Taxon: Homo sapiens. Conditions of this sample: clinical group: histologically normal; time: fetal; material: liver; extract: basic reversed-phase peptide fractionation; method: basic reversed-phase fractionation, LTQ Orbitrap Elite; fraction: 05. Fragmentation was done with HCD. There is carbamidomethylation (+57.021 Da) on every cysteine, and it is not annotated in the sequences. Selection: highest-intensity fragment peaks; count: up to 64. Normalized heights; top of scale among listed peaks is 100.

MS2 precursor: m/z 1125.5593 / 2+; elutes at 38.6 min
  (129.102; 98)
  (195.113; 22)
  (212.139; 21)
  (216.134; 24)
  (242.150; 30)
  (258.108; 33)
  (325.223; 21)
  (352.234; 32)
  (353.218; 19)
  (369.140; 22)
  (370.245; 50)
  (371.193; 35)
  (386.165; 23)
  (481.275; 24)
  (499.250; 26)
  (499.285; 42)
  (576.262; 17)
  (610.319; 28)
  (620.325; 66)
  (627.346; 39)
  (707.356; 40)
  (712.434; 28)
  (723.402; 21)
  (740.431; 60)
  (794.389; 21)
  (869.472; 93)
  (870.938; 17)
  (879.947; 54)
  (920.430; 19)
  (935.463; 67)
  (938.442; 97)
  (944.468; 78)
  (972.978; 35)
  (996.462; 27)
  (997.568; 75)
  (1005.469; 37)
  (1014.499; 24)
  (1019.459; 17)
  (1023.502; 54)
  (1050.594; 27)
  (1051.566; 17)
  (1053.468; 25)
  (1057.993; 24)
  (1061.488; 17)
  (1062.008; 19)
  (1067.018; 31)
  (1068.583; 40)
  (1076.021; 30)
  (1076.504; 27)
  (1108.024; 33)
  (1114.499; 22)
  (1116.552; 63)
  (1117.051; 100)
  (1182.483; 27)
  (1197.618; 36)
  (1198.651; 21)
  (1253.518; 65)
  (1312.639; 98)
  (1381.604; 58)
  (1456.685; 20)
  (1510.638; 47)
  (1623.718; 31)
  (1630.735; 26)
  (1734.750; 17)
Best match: KLQEQLEKAEDGSSSKEGTSV (very strong)
Mods: none
Matched intensity: 62%
Bonds covered: 16 of 20
Organism: Homo sapiens
Residues whose order the peaks leave open: K1-Q3, A9-E10, G12-S13
Fragment ions:
  (129.102; 98) = unknown
  (195.113; 22) = unknown
  (212.139; 21) = unknown
  (216.134; 24) = SK internal
  (242.150; 30) = LQ internal
  (258.108; 33) = QE internal
  (325.223; 21) = unknown
  (352.234; 32) = b3-H2O
  (353.218; 19) = b3-NH3
  (369.140; 22) = unknown
  (370.245; 50) = b3
  (371.193; 35) = LQE internal
  (386.165; 23) = QEQ internal
  (481.275; 24) = b4-H2O
  (499.250; 26) = LQEQ internal
  (499.285; 42) = b4
  (576.262; 17) = unknown
  (610.319; 28) = b5-NH3
  (620.325; 66) = y6
  (627.346; 39) = b5
  (707.356; 40) = y7
  (712.434; 28) = a6
  (723.402; 21) = b6-NH3
  (740.431; 60) = b6
  (794.389; 21) = y8
  (869.472; 93) = b7
  (870.938; 17) = b16-H2O++
  (879.947; 54) = b16++
  (920.430; 19) = y10-H2O
  (935.463; 67) = b17-H2O++
  (938.442; 97) = y10
  (944.468; 78) = b17++
  (972.978; 35) = b18++
  (996.462; 27) = y19-NH3++
  (997.568; 75) = b8
  (1005.469; 37) = unknown
  (1014.499; 24) = b19-H2O++
  (1019.459; 17) = unknown
  (1023.502; 54) = b19++
  (1050.594; 27) = b9-H2O
  (1051.566; 17) = unknown
  (1053.468; 25) = y11
  (1057.993; 24) = unknown
  (1061.488; 17) = unknown
  (1062.008; 19) = unknown
  (1067.018; 31) = b20++
  (1068.583; 40) = unknown
  (1076.021; 30) = unknown
  (1076.504; 27) = unknown
  (1108.024; 33) = unknown
  (1114.499; 22) = unknown
  (1116.552; 63) = parent-H2O++
  (1117.051; 100) = parent-NH3++
  (1182.483; 27) = unknown
  (1197.618; 36) = unknown
  (1198.651; 21) = unknown
  (1253.518; 65) = unknown
  (1312.639; 98) = unknown
  (1381.604; 58) = unknown
  (1456.685; 20) = unknown
  (1510.638; 47) = unknown
  (1623.718; 31) = unknown
  (1630.735; 26) = unknown
  (1734.750; 17) = unknown